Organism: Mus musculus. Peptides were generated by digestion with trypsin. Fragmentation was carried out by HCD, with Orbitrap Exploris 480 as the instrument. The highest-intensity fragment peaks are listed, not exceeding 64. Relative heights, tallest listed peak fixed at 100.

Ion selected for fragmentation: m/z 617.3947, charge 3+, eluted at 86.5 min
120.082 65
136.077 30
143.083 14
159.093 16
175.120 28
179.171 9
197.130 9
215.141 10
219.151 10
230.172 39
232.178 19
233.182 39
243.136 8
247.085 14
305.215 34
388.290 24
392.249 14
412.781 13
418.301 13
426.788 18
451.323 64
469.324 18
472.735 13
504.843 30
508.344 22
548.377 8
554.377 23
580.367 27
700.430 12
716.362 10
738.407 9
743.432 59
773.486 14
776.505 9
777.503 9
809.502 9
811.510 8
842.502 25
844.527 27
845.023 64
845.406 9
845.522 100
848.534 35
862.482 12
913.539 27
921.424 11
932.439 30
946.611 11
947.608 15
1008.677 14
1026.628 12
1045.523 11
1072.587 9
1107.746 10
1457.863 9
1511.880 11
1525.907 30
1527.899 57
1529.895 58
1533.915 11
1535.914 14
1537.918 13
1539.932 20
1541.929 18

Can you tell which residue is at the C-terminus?
Lysine (K).

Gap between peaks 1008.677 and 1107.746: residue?
The distance between the peaks is 99.069, which fits the residue mass of valine (V), 99.068.

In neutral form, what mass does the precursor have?
Result 1849.162 Da; calc: (m/z − 1.00728) × 3.

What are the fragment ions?
451.323 y1 | 580.367 y2 | 743.432 y3 | 842.502 y4 | 913.539 y5 | 1026.628 y6 | 392.249 b1 | 412.781 b2++ | 469.324 b3++ | 1008.677 b4 | 504.843 b4++ | 1107.746 b5 | 554.377 b5++ | 700.430 b7++ | 136.077 Y immonium | 305.215 tag ion

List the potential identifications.
[TMTpro]-SK[TMTpro]IAVYEK[TMTpro], 0.99